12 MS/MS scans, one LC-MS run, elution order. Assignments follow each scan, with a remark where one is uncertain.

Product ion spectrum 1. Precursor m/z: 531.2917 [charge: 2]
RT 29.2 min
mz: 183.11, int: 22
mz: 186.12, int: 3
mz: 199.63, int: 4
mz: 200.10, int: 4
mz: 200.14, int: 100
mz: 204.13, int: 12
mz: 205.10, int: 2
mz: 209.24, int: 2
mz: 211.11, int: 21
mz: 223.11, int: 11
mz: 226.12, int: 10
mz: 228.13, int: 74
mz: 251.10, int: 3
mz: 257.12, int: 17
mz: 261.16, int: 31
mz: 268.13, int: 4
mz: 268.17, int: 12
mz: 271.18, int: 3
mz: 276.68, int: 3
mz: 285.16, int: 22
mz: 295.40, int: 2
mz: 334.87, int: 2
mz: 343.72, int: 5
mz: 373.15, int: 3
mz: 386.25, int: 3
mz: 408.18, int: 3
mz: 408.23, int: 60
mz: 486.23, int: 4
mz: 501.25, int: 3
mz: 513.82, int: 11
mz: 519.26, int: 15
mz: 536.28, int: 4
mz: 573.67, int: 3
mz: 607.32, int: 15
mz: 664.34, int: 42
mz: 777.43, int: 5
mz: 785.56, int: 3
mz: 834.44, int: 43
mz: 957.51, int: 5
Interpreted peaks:
m/z 204.13: y(2) +GK
m/z 261.16: y(3) +G
m/z 408.23: y(4) +F
m/z 536.28: y(5) +Q
m/z 607.32: y(6) +A
m/z 664.34: y(7) +G
m/z 777.43: y(8) +L
m/z 834.44: y(9) +G
m/z 228.13: b(2) +NL
m/z 285.16: b(3) +G
m/z 186.12: y(2)-18
m/z 519.26: y(5)-17
m/z 211.11: b(2)-17
m/z 268.13: b(3)-17
m/z 200.14: a(2)
m/z 200.10: internal AQ
m/z 205.10: internal FG
m/z 257.12: internal GAQ
Hits:
  NLGLGAQFGGK 99%
Matched intensity: 80%

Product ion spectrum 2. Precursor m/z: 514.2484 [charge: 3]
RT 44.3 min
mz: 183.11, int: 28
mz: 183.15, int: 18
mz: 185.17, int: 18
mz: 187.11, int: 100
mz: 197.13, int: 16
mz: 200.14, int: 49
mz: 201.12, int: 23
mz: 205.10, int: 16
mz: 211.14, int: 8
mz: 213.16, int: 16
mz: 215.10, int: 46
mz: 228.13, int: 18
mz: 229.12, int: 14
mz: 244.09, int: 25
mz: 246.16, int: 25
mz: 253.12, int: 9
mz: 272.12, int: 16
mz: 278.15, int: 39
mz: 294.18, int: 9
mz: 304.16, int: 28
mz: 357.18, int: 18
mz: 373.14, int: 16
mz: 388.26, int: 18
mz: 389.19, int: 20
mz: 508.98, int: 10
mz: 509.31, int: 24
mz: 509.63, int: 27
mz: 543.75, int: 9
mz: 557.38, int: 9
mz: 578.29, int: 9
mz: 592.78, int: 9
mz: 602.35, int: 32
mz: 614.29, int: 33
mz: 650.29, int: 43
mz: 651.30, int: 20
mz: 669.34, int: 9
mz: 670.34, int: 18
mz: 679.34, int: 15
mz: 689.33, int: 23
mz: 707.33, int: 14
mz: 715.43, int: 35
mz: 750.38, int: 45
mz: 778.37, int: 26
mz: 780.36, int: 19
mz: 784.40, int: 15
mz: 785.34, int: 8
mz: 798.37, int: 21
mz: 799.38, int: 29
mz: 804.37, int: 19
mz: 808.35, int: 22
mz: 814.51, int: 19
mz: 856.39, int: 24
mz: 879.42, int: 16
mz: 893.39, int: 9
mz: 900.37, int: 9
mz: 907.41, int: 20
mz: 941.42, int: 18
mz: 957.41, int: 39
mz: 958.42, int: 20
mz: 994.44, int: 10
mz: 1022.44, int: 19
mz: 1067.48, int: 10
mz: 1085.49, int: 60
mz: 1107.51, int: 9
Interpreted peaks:
m/z 278.15: y(2) +MK
m/z 785.34: y(6)
m/z 856.39: y(7) +A
m/z 1085.49: y(10) +GAT
m/z 592.78: y(11)^2 +V
m/z 357.18: b(4)
m/z 389.19: y(3)-18
m/z 1067.48: y(10)-18
Hits:
  GALDVGATAINEEMK + a sodium ion in place of a proton (+21.982 Da) (site open) 40%
  another sequence or form 60%

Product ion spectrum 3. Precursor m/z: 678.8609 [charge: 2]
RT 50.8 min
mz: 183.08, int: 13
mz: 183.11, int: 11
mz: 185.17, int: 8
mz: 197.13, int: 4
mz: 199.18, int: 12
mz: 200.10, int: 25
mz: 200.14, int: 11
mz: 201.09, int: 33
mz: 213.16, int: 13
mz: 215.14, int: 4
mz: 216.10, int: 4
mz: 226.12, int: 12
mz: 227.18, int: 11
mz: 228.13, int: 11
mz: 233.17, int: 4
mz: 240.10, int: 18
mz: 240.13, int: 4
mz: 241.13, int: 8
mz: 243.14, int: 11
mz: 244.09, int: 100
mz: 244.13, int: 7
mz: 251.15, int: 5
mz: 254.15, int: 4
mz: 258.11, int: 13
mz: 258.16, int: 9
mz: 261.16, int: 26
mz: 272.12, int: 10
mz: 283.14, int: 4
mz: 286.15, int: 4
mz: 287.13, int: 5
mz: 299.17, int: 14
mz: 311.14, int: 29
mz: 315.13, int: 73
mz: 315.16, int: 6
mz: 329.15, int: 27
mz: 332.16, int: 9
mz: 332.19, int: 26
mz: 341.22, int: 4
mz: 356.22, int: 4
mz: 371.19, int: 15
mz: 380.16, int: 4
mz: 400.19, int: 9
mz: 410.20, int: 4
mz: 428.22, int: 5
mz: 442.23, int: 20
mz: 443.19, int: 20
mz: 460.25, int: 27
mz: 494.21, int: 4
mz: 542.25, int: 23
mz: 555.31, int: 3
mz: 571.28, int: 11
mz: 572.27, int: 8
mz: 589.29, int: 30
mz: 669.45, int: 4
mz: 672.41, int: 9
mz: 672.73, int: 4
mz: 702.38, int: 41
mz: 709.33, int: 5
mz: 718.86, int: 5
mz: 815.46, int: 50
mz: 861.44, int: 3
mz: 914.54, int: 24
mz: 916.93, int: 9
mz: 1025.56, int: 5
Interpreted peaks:
m/z 261.16: y(2) +NK
m/z 332.19: y(3) +A
m/z 460.25: y(4) +Q
m/z 589.29: y(5) +E
m/z 702.38: y(6) +I
m/z 815.46: y(7) +I
m/z 914.54: y(8) +V
m/z 244.09: b(2) +[Carbamyl]-AE
m/z 315.13: b(3) +A
m/z 443.19: b(4) +Q
m/z 542.25: b(5) +V
m/z 244.13: y(2)-17
m/z 315.16: y(3)-17
m/z 571.28: y(5)-18
m/z 572.27: y(5)-17
m/z 1025.56: y(9)-17
m/z 216.10: a(2)
m/z 287.13: a(3)
m/z 183.08: internal EA-18
m/z 185.17: internal VI-28
m/z 199.18: internal II-28
m/z 200.10: internal AQ
m/z 200.14: internal QV-28
m/z 201.09: internal EA
m/z 213.16: internal VI
m/z 215.14: internal IE-28
m/z 227.18: internal II
m/z 228.13: internal QV
m/z 240.10: internal EQ-18
m/z 243.14: internal IE
m/z 258.11: internal EQ
m/z 299.17: internal AQV
m/z 311.14: internal EAQ-18
m/z 329.15: internal EAQ
m/z 341.22: internal QVI
m/z 356.22: internal IIE
m/z 371.19: internal IEQ
m/z 428.22: internal EAQV
m/z 442.23: internal IEQA
Hits:
  [Carbamyl]-AEAQVIIEQANK 90%
Matched intensity: 84%

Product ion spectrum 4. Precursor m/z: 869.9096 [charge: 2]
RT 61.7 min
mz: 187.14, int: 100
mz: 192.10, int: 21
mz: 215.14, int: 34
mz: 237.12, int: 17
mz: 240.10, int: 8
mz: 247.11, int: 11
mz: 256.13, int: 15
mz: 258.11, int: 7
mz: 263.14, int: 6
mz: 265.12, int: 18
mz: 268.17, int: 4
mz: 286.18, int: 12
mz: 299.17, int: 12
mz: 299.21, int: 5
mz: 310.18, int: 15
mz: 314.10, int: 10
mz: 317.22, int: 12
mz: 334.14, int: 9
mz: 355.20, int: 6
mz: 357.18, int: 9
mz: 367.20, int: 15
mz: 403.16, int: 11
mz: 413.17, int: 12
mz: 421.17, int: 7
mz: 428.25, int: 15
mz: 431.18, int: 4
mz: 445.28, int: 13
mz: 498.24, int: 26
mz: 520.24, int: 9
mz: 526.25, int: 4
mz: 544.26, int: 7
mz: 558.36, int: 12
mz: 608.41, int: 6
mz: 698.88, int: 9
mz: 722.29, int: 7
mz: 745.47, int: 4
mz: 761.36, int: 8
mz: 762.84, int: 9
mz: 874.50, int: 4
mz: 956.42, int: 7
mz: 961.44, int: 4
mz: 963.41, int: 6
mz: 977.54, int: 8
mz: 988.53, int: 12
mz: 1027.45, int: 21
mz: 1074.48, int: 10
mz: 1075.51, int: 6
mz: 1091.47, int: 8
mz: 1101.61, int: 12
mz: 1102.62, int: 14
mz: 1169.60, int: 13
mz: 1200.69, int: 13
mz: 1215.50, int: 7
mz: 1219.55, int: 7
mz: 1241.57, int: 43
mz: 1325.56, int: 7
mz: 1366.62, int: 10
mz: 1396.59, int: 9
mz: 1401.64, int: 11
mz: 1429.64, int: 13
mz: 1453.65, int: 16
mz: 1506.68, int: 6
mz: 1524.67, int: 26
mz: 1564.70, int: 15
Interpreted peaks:
m/z 310.18: y(2) +YK
m/z 367.20: y(3) +G
m/z 498.24: y(4) +M
m/z 722.29: y(6) +SD[Cation:Na]
m/z 963.41: y(8) +QL
m/z 1091.47: y(9) +Q
m/z 1219.55: y(10) +Q
m/z 1366.62: y(11) +F
m/z 1453.65: y(12) +S
m/z 1524.67: y(13) +A
m/z 762.84: y(13)^2
m/z 215.14: b(2) +TI
m/z 286.18: b(3) +A
m/z 1241.57: b(11)
m/z 1429.64: b(13) +MG
m/z 1506.68: y(13)-18
m/z 268.17: b(3)-18
m/z 355.20: b(4)-18
m/z 187.14: a(2)
m/z 1401.64: a(13)
Hits:
  TIASFQQQLSDMGYK + a sodium ion in place of a proton (+21.982 Da) (site open) 90%

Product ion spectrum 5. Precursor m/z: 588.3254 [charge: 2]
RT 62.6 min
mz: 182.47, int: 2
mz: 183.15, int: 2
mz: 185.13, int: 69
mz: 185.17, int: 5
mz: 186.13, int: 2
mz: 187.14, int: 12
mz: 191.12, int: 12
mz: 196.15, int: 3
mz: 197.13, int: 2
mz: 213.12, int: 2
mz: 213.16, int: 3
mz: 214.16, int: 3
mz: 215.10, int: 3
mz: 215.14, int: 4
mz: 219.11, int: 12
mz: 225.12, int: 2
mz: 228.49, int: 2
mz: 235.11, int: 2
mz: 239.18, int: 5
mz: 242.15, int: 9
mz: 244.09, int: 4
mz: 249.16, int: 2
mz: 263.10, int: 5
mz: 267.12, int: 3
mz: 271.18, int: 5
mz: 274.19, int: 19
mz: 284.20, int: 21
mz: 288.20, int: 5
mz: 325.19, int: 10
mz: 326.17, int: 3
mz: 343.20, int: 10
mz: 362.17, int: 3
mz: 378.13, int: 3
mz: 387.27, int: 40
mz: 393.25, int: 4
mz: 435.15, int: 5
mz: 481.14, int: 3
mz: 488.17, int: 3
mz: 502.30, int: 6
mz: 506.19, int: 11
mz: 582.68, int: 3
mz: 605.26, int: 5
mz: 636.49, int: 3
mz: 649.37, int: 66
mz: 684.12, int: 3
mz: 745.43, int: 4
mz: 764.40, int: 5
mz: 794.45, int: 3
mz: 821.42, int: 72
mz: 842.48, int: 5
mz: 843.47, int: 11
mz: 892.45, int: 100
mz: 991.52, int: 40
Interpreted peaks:
m/z 288.20: y(2) +LR
m/z 387.27: y(3) +V
m/z 502.30: y(4) +D
m/z 649.37: y(5) +F
m/z 325.19: y(5)^2
m/z 764.40: y(6) +D
m/z 821.42: y(7) +G
m/z 892.45: y(8) +A
m/z 991.52: y(9) +V
m/z 185.13: b(2) +AL
m/z 284.20: b(3) +V
m/z 271.18: y(2)-17
m/z 185.17: internal LV-28
m/z 213.16: internal LV
m/z 215.10: internal DV
m/z 235.11: internal DF-28
m/z 244.09: internal AGD
m/z 263.10: internal DF
m/z 362.17: internal FDV
m/z 378.13: internal DFD
m/z 435.15: internal GDFD
Hits:
  ALVAGDFDVLR 99%
Matched intensity: 74%

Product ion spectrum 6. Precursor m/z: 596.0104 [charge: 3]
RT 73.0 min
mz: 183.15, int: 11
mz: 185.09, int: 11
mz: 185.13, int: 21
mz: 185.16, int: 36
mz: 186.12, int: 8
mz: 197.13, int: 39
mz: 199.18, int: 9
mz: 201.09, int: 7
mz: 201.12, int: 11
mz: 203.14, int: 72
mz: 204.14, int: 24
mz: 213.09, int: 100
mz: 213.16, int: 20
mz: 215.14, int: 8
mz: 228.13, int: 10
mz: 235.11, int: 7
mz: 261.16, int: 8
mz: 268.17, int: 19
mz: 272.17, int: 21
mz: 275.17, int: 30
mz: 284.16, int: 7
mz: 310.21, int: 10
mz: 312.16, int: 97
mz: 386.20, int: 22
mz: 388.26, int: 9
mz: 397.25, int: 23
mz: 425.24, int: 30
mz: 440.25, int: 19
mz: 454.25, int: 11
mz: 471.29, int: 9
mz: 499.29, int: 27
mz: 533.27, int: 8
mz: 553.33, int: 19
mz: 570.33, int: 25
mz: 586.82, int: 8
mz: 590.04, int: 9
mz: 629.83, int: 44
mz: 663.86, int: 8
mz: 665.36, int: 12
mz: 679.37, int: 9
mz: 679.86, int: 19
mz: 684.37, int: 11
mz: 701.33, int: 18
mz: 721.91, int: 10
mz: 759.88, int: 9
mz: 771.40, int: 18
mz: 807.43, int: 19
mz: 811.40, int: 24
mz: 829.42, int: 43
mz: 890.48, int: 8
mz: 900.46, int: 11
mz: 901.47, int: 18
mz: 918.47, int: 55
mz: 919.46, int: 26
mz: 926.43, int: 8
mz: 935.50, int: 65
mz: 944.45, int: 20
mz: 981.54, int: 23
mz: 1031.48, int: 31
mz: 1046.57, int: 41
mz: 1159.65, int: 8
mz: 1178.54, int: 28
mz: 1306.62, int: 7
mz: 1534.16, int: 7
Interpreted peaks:
m/z 203.14: y(2) +AL
m/z 186.12: b(2) +KG
m/z 386.20: b(4) +AE
m/z 499.29: b(5) +L
m/z 570.33: b(6) +A
m/z 684.37: b(7) +N
m/z 771.40: b(8) +S
m/z 918.47: b(9) +F
m/z 1046.57: b(10) +K
m/z 629.83: b(12)^2 +PD
m/z 679.37: b(13)^2 +V
m/z 185.13: y(2)-18
m/z 185.09: b(4)-17^2
m/z 900.46: b(9)-18
m/z 471.29: a(5)
m/z 890.48: a(9)
m/z 312.16: internal PDV
m/z 425.24: internal PDVI
m/z 440.25: internal KPDV
Hits:
  KGAELANSFKPDVIIAL 99%
Matched intensity: 38%

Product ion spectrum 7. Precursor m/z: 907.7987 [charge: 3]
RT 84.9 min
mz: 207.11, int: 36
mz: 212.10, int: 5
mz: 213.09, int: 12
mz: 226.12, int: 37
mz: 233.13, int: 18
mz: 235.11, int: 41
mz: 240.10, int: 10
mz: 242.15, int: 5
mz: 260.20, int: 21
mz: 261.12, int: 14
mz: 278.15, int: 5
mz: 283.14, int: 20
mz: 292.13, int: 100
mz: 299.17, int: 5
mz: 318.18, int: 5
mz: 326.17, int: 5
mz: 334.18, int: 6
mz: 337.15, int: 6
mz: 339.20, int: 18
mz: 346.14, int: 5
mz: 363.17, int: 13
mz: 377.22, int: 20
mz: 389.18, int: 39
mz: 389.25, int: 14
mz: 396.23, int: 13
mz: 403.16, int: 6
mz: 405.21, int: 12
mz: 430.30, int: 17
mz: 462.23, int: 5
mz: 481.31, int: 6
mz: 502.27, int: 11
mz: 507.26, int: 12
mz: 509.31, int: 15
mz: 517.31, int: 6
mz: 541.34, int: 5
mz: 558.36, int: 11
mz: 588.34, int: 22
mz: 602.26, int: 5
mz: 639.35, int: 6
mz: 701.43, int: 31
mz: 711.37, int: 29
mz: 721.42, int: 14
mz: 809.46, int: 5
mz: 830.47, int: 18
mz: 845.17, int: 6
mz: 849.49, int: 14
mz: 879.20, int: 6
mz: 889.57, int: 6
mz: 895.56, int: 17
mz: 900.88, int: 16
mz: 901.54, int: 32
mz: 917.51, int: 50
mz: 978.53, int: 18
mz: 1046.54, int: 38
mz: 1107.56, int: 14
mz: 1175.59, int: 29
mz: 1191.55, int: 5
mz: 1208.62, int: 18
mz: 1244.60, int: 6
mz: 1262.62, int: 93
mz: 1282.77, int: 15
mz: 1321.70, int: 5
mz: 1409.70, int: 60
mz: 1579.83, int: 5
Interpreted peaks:
m/z 260.20: y(2) +LK
m/z 430.30: y(4) +AV
m/z 558.36: y(5) +Q
m/z 721.42: y(6) +Y
m/z 849.49: y(7) +Q
m/z 978.53: y(8) +E
m/z 1107.56: y(9) +E
m/z 1208.62: y(10) +T
m/z 1321.70: y(11) +L
m/z 639.35: b(6)
m/z 809.46: b(8) +GI
m/z 541.34: y(5)-17
m/z 283.14: b(3)-18
Hits:
  ATQPQLGISDPYQLTEEQYQAVLK selected as M+1 90%
Matched intensity: 14%

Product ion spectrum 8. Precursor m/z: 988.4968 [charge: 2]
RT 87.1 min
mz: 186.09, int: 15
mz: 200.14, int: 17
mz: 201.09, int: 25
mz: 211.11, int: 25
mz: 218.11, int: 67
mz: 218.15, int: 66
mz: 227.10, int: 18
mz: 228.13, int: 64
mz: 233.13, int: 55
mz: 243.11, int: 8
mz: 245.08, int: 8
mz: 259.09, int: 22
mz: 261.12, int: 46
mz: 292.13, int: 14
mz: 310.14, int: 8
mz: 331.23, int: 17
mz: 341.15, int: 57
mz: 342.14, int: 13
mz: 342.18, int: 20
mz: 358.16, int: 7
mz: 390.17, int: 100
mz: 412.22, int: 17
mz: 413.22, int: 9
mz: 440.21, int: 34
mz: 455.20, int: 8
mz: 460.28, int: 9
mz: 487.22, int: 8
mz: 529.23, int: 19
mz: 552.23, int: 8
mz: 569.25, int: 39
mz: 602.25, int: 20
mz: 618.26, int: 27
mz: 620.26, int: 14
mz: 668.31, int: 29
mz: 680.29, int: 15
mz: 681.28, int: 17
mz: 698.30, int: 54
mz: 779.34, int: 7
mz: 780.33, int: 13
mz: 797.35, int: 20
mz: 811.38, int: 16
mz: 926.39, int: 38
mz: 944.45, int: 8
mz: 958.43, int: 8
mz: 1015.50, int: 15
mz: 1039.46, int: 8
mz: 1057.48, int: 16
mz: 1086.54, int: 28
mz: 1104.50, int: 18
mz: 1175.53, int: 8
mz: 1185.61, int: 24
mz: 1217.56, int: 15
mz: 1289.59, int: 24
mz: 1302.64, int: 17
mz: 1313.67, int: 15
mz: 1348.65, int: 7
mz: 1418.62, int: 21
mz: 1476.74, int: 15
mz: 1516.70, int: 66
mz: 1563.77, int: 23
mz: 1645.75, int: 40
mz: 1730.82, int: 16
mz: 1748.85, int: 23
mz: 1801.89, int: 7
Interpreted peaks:
m/z 218.15: y(2) +AK
m/z 331.23: y(3) +I
m/z 460.28: y(4) +E
m/z 1015.50: y(9)
m/z 1086.54: y(10) +A
m/z 1185.61: y(11) +V
m/z 1313.67: y(12) +Q
m/z 1476.74: y(13) +Y
m/z 1563.77: y(14) +S
m/z 1748.85: y(16) +NA
m/z 228.13: b(2) +VQ
m/z 342.18: b(3) +N
m/z 413.22: b(4) +A
m/z 1516.70: b(14)
m/z 1645.75: b(15) +E
m/z 1730.82: y(16)-18
m/z 211.11: b(2)-17
m/z 944.45: b(9)-17
m/z 200.14: a(2)
Hits:
  VQNASYQVAAYLADEIAK with a sodium ion in place of a proton (+21.982 Da); the site is not settled 90%

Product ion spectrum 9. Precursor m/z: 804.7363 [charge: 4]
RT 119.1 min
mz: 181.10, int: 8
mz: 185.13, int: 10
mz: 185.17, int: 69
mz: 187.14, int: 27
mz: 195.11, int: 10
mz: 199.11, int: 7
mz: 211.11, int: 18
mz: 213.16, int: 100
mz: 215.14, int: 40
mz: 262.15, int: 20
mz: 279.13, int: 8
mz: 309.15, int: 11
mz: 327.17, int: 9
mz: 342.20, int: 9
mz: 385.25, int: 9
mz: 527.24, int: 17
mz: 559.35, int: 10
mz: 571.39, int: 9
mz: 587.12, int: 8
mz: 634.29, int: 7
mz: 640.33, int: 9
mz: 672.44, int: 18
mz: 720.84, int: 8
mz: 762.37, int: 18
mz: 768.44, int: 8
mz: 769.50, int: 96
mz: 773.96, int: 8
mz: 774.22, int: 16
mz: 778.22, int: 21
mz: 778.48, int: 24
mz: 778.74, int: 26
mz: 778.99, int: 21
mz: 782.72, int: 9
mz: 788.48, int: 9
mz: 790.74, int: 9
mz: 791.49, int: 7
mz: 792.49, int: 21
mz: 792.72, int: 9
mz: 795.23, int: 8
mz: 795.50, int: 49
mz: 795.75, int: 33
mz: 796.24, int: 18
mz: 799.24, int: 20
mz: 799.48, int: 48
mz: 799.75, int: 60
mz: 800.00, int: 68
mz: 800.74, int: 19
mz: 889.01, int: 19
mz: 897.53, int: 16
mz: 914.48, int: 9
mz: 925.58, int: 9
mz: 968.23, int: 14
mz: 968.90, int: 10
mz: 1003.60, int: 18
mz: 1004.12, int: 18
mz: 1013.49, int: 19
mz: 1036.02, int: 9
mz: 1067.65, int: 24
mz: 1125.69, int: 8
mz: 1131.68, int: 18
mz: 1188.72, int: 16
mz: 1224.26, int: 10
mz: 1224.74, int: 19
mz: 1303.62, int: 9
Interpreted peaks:
m/z 571.39: y(5)
m/z 672.44: y(6) +T
m/z 769.50: y(7) +P
m/z 385.25: y(7)^2
m/z 925.58: y(9) +GV
m/z 1125.69: y(11) +VT
m/z 897.53: y(18)^2
m/z 1003.60: y(20)^2 +LV
m/z 1067.65: y(21)^2 +K
m/z 1131.68: y(22)^2 +Q
m/z 792.49: y(23)^3 +I
m/z 213.16: b(2) +VL
m/z 185.17: a(2)
m/z 799.48: precursor-18^4
m/z 309.15: internal PTQ-18
m/z 327.17: internal PTQ
m/z 527.24: internal PTQEA
Hits:
  VLVPTQEAIQKLVAARLAADVTGVPTLLVAR selected as M+3 90%
Matched intensity: 38%

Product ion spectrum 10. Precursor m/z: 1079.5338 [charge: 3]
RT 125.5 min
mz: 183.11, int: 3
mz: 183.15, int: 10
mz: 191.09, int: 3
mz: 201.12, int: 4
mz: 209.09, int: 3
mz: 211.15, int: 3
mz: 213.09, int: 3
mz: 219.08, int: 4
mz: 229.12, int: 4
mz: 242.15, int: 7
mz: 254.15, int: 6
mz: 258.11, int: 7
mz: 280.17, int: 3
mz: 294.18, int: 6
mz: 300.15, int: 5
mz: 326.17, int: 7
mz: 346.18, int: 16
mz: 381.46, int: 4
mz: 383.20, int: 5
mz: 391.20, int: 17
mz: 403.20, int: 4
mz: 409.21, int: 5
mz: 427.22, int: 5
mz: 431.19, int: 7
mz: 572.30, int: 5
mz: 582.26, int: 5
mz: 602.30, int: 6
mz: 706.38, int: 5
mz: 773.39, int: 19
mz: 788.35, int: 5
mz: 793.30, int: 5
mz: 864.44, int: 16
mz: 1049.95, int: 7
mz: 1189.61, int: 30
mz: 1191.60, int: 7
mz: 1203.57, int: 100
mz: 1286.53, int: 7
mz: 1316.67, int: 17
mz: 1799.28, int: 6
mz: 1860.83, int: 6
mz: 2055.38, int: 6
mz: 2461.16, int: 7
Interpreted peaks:
m/z 346.18: y(3) +GNR
m/z 773.39: y(7)
m/z 1203.57: y(11)
m/z 602.30: y(11)^2
m/z 1316.67: y(12) +L
m/z 572.30: b(6)
m/z 706.38: y(13)-18^2
m/z 254.15: b(3)-18
m/z 383.20: b(4)-17
m/z 183.15: internal LP-28
m/z 201.12: internal VE-28
m/z 211.15: internal LP
m/z 229.12: internal VE
m/z 242.15: internal LQ
m/z 300.15: internal VEA
m/z 431.19: internal PAFD
Hits:
  GTLQTASTDC[Carbamidomethyl]DTIVEAAALLPAFDQAVEGNR selected as M+2 60%
  another sequence or form 40%

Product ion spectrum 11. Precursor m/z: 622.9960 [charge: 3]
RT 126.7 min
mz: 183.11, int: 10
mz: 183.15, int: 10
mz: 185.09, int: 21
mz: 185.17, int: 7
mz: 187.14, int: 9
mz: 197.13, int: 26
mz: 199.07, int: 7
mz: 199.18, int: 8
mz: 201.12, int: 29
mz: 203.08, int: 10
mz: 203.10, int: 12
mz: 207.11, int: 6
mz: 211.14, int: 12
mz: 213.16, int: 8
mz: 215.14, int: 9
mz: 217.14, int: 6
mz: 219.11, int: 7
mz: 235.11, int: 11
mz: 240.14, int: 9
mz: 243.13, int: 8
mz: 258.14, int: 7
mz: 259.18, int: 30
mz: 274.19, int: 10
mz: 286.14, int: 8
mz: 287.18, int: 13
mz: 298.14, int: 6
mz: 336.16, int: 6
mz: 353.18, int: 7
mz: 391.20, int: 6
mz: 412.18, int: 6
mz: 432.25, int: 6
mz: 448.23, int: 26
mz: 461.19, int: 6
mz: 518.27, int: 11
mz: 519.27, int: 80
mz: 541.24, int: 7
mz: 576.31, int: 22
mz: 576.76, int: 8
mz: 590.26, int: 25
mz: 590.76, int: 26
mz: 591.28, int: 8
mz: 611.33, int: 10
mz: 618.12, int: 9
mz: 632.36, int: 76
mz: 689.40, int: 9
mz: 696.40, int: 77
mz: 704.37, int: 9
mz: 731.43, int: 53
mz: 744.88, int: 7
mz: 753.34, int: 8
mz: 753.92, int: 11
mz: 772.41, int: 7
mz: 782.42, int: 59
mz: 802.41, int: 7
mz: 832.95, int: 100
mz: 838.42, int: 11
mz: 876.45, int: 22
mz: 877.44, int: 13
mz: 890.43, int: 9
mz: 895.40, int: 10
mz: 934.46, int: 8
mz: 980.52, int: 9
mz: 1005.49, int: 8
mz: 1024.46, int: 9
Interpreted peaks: none made
Hits: not identified

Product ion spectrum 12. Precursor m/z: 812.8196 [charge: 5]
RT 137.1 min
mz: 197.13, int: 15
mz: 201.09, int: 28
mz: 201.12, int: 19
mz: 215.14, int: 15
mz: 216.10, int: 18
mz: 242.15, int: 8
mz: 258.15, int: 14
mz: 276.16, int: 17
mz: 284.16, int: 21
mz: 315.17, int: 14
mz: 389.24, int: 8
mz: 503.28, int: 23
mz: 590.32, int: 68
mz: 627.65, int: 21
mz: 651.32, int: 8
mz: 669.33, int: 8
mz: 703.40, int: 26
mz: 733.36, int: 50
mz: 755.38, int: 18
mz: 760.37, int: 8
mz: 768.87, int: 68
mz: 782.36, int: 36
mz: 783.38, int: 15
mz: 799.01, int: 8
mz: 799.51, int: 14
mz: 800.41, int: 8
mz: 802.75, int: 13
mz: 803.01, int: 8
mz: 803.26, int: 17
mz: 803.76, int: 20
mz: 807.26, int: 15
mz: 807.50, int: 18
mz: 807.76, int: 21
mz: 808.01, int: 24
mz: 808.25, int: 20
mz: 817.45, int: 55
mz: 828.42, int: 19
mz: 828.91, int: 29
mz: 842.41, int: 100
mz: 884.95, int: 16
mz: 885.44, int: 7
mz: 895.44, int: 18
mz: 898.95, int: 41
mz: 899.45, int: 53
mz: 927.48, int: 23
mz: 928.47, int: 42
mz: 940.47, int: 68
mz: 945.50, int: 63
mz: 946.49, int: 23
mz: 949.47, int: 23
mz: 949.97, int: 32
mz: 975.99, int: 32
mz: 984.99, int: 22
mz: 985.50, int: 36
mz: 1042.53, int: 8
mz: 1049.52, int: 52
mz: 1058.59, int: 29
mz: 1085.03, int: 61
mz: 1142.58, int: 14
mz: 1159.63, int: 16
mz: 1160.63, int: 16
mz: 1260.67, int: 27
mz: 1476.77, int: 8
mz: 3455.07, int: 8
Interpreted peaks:
m/z 276.16: y(2) +EK
m/z 389.24: y(3) +L
m/z 503.28: y(4) +N
m/z 590.32: y(5) +S
m/z 703.40: y(6) +L
m/z 817.45: y(7) +N
m/z 945.50: y(8) +Q
m/z 1058.59: y(9) +L
m/z 1159.63: y(10) +T
m/z 201.12: b(2) +LS
m/z 782.36: b(7)
m/z 895.44: b(8) +L
m/z 1042.53: b(9) +F
m/z 669.33: b(12)^2 +TGH
m/z 733.36: b(13)^2 +Q
m/z 768.87: b(14)^2 +A
m/z 842.41: b(15)^2 +F
m/z 898.95: b(16)^2 +L
m/z 949.47: b(17)^2 +T
m/z 984.99: b(18)^2 +A
m/z 1049.52: b(19)^2 +E
m/z 1085.03: b(20)^2 +A
m/z 258.15: y(2)-18
m/z 800.41: y(7)-17
m/z 928.47: y(8)-17
m/z 760.37: b(14)-17^2
m/z 940.47: b(17)-18^2
m/z 975.99: b(18)-18^2
m/z 197.13: internal LT-18
m/z 201.09: internal AE
m/z 215.14: internal LT
m/z 216.10: internal SQ
m/z 242.15: internal LQ
m/z 315.17: internal NLS
m/z 899.45: b(16)^2 M+1
m/z 949.97: b(17)^2 M+1
m/z 985.50: b(18)^2 M+1
m/z 1160.63: y(10) M+1
Hits:
  LSAC[Carbamidomethyl]HNVLFTGHQAFLTAEALTSISQTTLQNLSNLEK selected as M+2 75%
  LSAC[Carbamidomethyl]HNVLFTGHQAFLTAEALTSISQ[Deamidated]TTLQNLSNLEK selected as M+1 20%

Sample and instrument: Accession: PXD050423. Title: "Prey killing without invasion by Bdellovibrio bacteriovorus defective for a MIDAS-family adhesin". Sample details: organism: Escherichia coli prey with Bdellovibrio bacteriovorus predator; strain: B. bacteriovorus HD100 Δbd0875 on E. coli S17-1; material: empty bdelloplasts enriched by Percoll gradient; genotype: predator deletion of bd0875 (MIDAS adhesin). Protein cleavage by trypsin. Fragmentation by HCD; spectra measured on Q Exactive.